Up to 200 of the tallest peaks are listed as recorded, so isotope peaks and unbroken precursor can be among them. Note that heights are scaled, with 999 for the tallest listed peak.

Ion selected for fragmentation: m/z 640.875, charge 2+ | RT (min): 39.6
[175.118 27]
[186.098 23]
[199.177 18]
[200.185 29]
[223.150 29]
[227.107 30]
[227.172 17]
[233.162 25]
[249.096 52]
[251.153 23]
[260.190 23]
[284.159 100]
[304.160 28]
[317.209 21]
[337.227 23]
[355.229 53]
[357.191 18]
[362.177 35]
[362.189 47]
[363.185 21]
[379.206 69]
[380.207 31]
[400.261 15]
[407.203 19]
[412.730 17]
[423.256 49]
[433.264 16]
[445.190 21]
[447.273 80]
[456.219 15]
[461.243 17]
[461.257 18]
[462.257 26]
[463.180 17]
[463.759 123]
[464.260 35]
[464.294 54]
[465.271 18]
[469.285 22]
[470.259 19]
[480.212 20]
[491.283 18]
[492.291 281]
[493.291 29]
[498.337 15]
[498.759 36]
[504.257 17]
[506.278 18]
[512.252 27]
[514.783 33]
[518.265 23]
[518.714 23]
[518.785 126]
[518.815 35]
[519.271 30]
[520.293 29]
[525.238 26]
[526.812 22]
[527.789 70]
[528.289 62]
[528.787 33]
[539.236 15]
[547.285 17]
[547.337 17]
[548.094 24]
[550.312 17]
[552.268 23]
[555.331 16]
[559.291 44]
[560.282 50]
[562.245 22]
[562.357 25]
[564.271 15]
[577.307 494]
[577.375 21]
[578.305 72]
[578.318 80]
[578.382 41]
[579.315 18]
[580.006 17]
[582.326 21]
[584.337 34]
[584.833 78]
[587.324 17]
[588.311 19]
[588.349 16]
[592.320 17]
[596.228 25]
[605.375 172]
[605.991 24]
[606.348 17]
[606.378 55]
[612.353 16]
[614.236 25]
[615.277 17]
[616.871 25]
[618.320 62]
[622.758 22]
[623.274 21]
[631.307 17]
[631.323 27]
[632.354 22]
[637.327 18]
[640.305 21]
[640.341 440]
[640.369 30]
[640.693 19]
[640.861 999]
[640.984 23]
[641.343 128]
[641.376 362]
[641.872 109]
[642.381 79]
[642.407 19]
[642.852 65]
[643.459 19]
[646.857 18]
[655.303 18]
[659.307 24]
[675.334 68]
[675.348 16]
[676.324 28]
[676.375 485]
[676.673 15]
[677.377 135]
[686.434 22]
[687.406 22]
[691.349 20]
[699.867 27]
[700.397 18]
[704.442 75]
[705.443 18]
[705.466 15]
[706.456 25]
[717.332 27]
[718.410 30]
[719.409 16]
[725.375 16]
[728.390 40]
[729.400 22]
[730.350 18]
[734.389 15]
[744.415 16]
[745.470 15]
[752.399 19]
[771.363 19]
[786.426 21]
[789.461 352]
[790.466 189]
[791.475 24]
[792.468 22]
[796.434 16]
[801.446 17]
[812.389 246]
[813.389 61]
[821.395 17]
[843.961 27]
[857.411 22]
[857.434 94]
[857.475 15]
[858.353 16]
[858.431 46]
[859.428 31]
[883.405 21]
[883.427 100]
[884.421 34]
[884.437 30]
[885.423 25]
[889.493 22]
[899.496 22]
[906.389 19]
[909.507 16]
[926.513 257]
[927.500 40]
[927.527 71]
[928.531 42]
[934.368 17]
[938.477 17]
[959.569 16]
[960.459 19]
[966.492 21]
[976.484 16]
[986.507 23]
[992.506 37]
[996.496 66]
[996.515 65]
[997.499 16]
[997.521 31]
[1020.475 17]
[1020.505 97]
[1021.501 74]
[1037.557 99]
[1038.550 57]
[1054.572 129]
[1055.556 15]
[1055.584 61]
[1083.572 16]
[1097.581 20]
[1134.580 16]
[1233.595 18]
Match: IIQHLVPASFR (0.99)
Chemical formula: C60H97N17O14; Monoisotopic mass: 1279.7401 Da; Explained intensity: 37%; Bonds covered: 8 of 10; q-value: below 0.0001; Source protein: Mini-chromosome maintenance complex-binding protein (MCMBP, Q9BTE3); Residues: 409-419; Stretches of unproven order: P7-S9
Marked peaks: 577.307 is y5, 676.375 is y6, 789.461 is y7, 492.291 is b4, 926.513 is y8, 790.466 is y7 13C, 605.375 is b5, 677.377 is y6 13C, 1054.572 is y9, 518.785 is y9-H2O++, 463.759 is y8++, 1037.557 is y9-NH3, 447.273 is int HLVP, 704.442 is b6, 527.789 is y9++, 379.206 is int IQH, 528.289 is y9++ 13C, 1055.584 is y9 13C, 606.378 is b5 13C, 464.294 is a4, 355.229 is b3, 560.282 is y5-NH3, 559.291 is y5-H2O, 464.260 is y8++ 13C, 584.337 is y10++, 528.787 is y9++ 13C2, 380.207 is int IQH 13C, 519.271 is y9-NH3++, 493.291 is b4 13C, 175.118 is y1, 791.475 is y7 13C2, 337.227 is b3-H2O, 632.354 is precursor-NH3++, 686.434 is b6-H2O, 687.406 is b6-NH3, 705.443 is b6 13C, 199.177 is a2, 227.172 is b2, 959.569 is b9, 588.349 is b5-NH3

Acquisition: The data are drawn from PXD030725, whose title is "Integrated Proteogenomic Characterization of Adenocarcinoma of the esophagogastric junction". In terms of species, the sample is from Homo sapiens. The sample: material: esophagogastric junction tissue. Proteins were digested with trypsin. Instrument: autoflex.